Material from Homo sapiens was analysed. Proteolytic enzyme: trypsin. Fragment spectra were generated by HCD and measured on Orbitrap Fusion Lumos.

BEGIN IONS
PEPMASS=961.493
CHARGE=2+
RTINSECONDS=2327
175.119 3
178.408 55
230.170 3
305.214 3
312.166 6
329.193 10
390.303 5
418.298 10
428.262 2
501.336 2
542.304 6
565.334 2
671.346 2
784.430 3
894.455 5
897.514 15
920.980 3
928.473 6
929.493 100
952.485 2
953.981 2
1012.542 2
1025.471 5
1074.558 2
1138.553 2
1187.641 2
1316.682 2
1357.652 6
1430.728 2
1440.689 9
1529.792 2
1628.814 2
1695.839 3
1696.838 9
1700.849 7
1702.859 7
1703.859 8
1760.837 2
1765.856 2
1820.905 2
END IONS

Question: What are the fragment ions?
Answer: 175.119: y1; 305.214: intact tag; 312.166: y3-NH3; 329.193: y3; 390.303: a1; 418.298: b1; 428.262: y4; 501.336: b2-CH4SO; 542.304: y5; 565.334: b2; 671.346: y6; 784.430: y7; 897.514: y8; 929.493: prec-CH4SO++; 952.485: prec-H2O++; 1012.542: y9; 1025.471: b6; 1074.558: b7-CH4SO; 1138.553: b7; 1187.641: b8-CH4SO; 1316.682: b9-CH4SO; 1357.652: y12; 1430.728: b10-CH4SO; 1440.689: y13-CH4SO; 1529.792: b11-CH4SO

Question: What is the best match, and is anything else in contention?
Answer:
- (tmtpro)-LM(ox)GC(cam)QDILENVPGR - 99%

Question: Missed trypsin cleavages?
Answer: Missed sites: 0.

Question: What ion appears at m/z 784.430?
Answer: Peak at m/z 784.430, assigned y7: the last 7 residues (LENVPGR), charge 1+.